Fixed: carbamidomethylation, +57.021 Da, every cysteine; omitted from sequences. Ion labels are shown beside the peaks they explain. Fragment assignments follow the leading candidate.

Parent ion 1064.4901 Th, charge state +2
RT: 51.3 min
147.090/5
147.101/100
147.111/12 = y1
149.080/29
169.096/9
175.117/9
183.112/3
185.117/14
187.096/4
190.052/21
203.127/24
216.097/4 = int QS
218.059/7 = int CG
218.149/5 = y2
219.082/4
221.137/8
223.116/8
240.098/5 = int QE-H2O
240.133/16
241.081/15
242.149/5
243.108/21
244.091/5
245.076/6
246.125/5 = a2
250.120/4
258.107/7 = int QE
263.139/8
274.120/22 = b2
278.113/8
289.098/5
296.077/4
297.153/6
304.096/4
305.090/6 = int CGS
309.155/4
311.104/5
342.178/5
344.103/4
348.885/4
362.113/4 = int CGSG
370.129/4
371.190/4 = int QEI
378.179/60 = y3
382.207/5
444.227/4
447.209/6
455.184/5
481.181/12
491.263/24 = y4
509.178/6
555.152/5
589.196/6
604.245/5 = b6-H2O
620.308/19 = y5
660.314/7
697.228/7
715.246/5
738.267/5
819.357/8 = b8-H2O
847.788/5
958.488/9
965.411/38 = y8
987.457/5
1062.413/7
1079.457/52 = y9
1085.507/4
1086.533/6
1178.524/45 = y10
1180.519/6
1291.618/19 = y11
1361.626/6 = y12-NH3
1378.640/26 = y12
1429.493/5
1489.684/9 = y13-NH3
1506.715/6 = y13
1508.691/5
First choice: LCGSGFQSIVNGCQEICAK
Estimated probability: 0.99
Mods: only the fixed ones | Molecular formula: C87H142N26O30S3 | Precursor error: +5.1 ppm | Bonds covered: 12 of 18 | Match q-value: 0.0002 | Species: Sus scrofa | Measured neutral mass: 2126.966 Da | Residues the ladder does not order: L1-C2, G3-F6, G12-Q14

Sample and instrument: This one is from Sus scrofa domesticus. Recorded for this sample: material: heart tissue (left ventricle); treatment: control (normobaric ventilation); extract: Triton X-100 insoluble pellet (myofilaments). Proteins were cut into peptides with trypsin. The measurements used Q Exactive as the mass spectrometer and HCD for fragmentation.